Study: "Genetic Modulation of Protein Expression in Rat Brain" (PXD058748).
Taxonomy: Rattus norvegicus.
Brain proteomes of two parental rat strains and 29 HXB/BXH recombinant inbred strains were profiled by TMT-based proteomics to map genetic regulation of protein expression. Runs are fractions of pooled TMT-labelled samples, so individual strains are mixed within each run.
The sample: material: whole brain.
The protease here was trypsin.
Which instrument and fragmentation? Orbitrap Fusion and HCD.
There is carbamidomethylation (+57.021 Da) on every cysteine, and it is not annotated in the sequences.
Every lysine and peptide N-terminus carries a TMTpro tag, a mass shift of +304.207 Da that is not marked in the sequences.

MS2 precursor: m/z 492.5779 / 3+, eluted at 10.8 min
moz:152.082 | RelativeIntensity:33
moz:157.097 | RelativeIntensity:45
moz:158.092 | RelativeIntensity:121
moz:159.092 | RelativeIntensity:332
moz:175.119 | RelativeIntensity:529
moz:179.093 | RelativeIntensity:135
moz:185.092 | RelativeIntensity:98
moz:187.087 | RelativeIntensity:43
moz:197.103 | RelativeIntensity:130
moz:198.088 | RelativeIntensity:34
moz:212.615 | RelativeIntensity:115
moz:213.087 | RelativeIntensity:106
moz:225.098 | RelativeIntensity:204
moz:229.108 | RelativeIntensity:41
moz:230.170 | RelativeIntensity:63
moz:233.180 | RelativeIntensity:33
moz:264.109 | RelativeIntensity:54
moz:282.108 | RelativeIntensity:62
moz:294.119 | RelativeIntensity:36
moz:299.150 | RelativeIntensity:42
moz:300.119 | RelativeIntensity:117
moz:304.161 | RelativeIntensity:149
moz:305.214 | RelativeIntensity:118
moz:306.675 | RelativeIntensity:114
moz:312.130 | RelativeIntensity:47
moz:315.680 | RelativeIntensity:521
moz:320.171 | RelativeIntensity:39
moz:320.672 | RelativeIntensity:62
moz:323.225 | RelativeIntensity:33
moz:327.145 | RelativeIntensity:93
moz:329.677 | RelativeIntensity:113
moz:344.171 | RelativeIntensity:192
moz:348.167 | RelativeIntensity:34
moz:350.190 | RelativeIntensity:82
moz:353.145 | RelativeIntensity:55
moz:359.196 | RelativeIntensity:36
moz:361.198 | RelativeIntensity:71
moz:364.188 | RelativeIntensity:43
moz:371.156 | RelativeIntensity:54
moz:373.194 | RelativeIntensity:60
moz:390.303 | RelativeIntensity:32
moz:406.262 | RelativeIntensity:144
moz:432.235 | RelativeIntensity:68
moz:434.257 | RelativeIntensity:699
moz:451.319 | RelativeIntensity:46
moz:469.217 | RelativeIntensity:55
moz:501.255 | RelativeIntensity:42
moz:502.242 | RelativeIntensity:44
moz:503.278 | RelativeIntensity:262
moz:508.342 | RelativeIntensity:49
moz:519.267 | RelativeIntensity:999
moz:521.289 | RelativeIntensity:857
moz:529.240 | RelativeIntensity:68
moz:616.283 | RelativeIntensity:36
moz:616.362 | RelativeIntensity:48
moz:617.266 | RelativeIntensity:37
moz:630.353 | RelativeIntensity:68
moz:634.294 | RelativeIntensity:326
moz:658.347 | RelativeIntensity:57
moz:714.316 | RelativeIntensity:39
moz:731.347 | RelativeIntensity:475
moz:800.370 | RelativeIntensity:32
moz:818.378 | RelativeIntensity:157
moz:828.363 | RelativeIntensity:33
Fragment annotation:
y_1 +R 175.119
y_2 +W 361.198
y_3 +A 432.235
y_4 +S 519.267
y_5 +D 634.294
y_6 +P 731.347
y_7 +S 818.378
b_1 +E 434.257
b_2 +S 521.289
b_3 +H 658.347
b_3²⁺ 329.677
b_4²⁺ +S 373.194
y_1-NH3 158.092
y_2-NH3 344.171
y_4-H2O 501.255
y_4-NH3 502.242
y_5-H2O 616.283
y_5-NH3 617.266
y_6-NH3 714.316
y_7-H2O 800.370
y_8-H2O²⁺ 469.217
b_2-H2O 503.278
b_3-H2O²⁺ 320.672
b_4-H2O²⁺ 364.188
a_1 406.262
a_3 630.353
int(SP-CO) 157.097
int(SP) 185.092
int(SH-CO) 197.103
int(PD) 213.087
int(SH) 225.098
int(SPD-H2O) 282.108
int(SHS-H2O) 294.119
int(SPD) 300.119
int(SHS) 312.130
int(PDSA) 371.156
immonium W 159.092
tag ion 305.214
Interpretation: ESHSPDSAWR
P(correct): 0.99
Theoretical neutral mass: 1474.7125 Da
Intensity explained: 77%
Cleavages seen: 9 of 9
From protein: Sorbin and SH3 domain-containing protein 2 (Sorbs2, O35413)
Position in protein: 37-46
Observed mass: 1474.712 Da
Order not fixed by the main ion series: none